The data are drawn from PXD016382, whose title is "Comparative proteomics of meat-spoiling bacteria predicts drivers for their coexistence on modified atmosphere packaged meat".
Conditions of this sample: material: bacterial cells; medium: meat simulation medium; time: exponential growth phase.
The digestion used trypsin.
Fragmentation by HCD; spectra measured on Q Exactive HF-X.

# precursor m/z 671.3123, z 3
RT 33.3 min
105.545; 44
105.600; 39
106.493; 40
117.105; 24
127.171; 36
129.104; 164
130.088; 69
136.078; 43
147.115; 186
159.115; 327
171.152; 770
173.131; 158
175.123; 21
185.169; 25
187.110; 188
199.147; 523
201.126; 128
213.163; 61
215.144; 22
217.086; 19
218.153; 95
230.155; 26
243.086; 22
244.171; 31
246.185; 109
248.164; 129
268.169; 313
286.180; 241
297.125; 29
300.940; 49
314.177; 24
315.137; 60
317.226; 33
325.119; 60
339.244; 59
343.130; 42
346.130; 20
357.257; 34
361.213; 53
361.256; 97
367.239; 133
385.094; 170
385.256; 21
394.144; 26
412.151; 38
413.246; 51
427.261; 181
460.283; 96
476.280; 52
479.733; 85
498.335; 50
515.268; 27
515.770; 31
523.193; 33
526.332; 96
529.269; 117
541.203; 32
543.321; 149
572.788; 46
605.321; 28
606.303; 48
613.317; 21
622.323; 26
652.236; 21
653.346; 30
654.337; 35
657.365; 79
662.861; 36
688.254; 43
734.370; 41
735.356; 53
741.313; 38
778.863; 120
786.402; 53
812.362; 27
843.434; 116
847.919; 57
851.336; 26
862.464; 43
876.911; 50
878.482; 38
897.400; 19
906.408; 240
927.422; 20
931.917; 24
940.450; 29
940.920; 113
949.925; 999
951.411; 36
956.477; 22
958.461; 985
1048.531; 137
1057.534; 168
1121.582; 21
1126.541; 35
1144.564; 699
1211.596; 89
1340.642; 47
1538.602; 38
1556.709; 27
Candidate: ISN(-nh3)GTSEEYGEKEEDLTK
ID confidence: 0.70
Measured neutral mass: 2010.915 Da
Explained peaks: 129.10 y1-18; 130.09 y1-17; 136.08 immonium Y; 147.12 y1; 173.13 a2; 201.13 b2; 230.16 y2-18; 248.16 y2; 343.13 internal SN(-nh3)GT; 346.13 internal SEE; 476.28 y4; 605.32 y5; 606.30 y10^2; 734.37 y6; 778.86 y13^2; 862.46 y7; 897.40 y16-18^2; 906.41 y16^2; 940.92 y17-18^2; 949.93 y17^2; 1048.53 y9; 1211.60 y10; 1340.64 y11; 1556.71 y13